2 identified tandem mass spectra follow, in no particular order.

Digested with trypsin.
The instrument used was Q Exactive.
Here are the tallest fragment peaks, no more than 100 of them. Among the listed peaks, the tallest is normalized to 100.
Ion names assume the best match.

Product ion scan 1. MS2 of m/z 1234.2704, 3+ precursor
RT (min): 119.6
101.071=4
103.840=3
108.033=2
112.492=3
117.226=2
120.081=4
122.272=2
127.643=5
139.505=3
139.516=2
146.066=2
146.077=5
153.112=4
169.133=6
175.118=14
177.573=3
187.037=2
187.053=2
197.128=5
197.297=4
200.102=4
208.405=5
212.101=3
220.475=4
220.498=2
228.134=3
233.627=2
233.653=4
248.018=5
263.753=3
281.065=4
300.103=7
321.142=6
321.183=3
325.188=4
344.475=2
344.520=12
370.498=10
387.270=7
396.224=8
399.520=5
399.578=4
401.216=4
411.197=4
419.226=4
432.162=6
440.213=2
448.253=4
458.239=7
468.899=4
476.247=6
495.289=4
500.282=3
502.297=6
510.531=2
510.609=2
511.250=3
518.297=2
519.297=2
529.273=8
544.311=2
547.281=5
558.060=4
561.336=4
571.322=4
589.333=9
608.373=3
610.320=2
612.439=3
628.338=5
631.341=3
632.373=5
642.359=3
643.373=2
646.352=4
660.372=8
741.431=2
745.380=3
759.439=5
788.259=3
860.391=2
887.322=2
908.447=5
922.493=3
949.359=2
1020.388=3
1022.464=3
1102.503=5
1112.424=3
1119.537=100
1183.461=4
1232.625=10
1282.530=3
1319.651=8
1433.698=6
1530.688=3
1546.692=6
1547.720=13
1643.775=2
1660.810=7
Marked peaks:
175.118,y1 +R
387.270,y3 +VL
502.297,y4 +D
631.341,y5 +E
745.380,y6 +N
908.447,y7 +Y
1119.537,y9 +PN
1232.625,y10 +L
1319.651,y11 +S
1433.698,y12 +N
1547.720,y13 +N
1660.810,y14 +I
476.247,b5
589.333,b6 +L
660.372,b7 +A
759.439,b8 +V
922.493,b9 +Y
1546.692,b15
1102.503,y9-NH3
1643.775,y14-NH3
458.239,b5-H2O
571.322,b6-H2O
642.359,b7-H2O
741.431,b8-H2O
101.071,a2
448.253,a5
561.336,a6
632.373,a7
169.133,int PV-CO
197.128,int PV
200.102,int QA
212.101,int PN
228.134,int VQ
325.188,int PVQ
396.224,int PVQA
419.226,int SFLA
440.213,int DPVQ
495.289,int PVQAV
608.373,int PVQAVI
120.081,immonium F
Sequences that fit: {"AGISFLAVYDGSCFDPVQAVINNSLPNYNEDVLR": "very strong, 99%"}
Calculated mass: 3699.7879 Da | Mass error: +0.4 ppm | Neutral mass: 3699.789 Da

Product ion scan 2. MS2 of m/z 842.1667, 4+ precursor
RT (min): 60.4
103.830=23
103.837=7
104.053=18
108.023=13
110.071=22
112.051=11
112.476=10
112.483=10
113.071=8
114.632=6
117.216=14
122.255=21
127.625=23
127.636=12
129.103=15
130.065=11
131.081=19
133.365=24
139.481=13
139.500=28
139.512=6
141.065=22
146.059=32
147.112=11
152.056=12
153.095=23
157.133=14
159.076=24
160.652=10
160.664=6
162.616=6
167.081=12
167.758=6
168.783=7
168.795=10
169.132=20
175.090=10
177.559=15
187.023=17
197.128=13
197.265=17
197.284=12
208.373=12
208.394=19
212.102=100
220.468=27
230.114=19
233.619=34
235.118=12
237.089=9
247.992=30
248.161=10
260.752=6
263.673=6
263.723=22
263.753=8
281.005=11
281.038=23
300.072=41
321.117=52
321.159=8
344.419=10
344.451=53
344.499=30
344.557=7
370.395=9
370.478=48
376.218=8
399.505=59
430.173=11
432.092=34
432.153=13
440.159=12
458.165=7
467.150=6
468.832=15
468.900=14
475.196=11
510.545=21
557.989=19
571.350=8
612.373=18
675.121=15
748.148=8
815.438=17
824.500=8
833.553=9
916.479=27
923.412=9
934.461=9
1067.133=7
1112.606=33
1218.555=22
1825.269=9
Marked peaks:
147.112,y1 +K
248.161,y2 +T
376.218,y3 +Q
815.438,y7
916.479,y8 +T
1112.606,y10 +PV
159.076,b2 +GT
230.114,b3 +A
475.196,b5 +MN
923.412,b9
129.103,y1-H2O
141.065,b2-H2O
212.102,b3-H2O
458.165,b5-NH3
131.081,a2
104.053,immonium M
110.071,immonium H
Sequences that fit: {"GTAMNPVDHPHGGGEGRNFGKHPVTPWGVQTK": "strong, 90%"}
Calculated mass: 3364.6272 Da | Mass error: +3.1 ppm | Neutral mass: 3364.638 Da